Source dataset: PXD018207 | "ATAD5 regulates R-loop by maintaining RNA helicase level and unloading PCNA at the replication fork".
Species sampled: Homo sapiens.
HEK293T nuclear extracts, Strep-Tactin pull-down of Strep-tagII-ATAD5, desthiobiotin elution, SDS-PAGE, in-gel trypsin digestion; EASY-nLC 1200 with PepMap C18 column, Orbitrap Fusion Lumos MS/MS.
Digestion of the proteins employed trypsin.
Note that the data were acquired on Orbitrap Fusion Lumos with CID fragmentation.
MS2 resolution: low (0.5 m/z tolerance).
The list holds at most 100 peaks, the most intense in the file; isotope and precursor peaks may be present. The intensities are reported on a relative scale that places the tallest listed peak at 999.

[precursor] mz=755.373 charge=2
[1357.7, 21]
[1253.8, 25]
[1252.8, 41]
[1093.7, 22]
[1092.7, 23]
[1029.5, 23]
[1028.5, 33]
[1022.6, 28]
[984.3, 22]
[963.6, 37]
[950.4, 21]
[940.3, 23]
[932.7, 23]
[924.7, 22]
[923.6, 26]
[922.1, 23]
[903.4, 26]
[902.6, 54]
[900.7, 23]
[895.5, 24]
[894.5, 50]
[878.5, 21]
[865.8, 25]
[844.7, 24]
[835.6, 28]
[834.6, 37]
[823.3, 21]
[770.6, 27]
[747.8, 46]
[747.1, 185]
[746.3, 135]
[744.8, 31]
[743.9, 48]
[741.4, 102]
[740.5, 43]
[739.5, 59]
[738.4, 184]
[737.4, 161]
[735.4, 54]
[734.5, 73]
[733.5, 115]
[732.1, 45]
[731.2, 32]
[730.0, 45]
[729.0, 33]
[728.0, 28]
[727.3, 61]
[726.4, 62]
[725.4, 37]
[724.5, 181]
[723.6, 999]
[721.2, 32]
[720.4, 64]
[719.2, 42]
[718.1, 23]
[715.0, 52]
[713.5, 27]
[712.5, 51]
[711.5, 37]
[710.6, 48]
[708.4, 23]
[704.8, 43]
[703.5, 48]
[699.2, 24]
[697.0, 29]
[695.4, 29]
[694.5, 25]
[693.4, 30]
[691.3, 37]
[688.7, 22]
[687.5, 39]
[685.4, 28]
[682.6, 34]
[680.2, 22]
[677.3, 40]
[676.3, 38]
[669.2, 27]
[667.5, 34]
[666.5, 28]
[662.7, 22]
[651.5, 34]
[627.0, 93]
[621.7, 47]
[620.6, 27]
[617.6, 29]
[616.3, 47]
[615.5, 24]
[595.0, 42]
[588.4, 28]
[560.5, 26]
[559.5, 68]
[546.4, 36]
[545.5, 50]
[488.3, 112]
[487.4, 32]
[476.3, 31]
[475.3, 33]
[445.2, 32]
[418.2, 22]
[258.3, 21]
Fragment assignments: 488.3 y4, 559.5 y5, 687.5 y6, 834.6 y7, 963.6 y8, 1092.7 y9, 627.0 y10++, 418.2 b3, 676.3 b5, 823.3 b6, 746.3 precursor-H2O++, 560.5 y5 M+1
Proposed peptide: [Acetyl]-SKC[Carbamidomethyl]EEM[Oxidation]KATVIR
Match confidence: highly likely
Modified residues: acetylation on the N-terminus, carbamidomethylation on C3 and oxidation on M6 | Monoisotopic mass: 1508.7327 Da | Share of listed intensity explained: 12% | Bond coverage: 7 of 11 | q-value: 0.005 | Residues whose order the peaks leave open: S1-K2, T9-R12